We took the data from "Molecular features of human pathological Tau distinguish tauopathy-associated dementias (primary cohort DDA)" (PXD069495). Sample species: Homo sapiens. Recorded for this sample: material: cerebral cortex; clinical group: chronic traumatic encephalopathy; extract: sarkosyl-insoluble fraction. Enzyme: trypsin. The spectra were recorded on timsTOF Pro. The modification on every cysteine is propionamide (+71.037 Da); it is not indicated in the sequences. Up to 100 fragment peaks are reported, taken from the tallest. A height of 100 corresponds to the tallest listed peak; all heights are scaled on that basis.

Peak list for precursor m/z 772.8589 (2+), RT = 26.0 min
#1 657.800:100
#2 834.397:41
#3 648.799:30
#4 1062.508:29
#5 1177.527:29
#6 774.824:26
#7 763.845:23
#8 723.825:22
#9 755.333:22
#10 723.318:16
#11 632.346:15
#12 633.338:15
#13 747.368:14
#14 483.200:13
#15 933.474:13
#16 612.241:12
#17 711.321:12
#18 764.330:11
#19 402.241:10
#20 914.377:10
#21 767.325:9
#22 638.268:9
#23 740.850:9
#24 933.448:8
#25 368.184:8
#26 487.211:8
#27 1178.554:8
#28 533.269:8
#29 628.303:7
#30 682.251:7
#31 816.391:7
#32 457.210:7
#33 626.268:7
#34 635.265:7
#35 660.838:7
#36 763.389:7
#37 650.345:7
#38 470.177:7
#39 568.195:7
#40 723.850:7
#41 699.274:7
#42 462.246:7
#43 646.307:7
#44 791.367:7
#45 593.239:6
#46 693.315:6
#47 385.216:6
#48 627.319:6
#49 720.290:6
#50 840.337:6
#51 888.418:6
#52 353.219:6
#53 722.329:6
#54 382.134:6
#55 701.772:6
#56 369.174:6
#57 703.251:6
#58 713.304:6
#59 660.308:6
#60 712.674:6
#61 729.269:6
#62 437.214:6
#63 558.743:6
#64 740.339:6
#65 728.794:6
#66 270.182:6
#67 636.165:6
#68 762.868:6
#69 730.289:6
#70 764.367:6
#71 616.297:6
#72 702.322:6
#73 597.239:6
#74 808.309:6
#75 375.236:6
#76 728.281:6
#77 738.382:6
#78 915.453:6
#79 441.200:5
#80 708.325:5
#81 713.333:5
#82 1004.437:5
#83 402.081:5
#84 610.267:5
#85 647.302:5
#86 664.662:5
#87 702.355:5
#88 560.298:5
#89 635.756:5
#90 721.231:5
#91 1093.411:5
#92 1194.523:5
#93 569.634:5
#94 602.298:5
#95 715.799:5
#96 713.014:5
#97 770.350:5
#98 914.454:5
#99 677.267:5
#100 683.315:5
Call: VMHDEVSDTENIR [0.99]
Modifications: none
Mass error: +6.2 ppm
Taxon: Homo sapiens
Precursor neutral mass: 1543.703 Da
Interpreted peaks: 382.134 (int(HDE)), 385.216 (y3-NH3), 402.241 (y3), 483.200 (b4), 612.241 (b5), 632.346 (y5), 648.799 (y11-H2O++), 657.800 (y11++), 683.315 (a6), 693.315 (b6-H2O), 711.321 (b6), 723.318 (y12++), 723.825 (y12++ isotope), 747.368 (y6), 763.845 (p-H2O++), 764.330 (p-NH3++), 816.391 (y7-H2O), 834.397 (y7), 915.453 (y8-H2O), 933.474 (y8), 1062.508 (y9), 1177.527 (y10)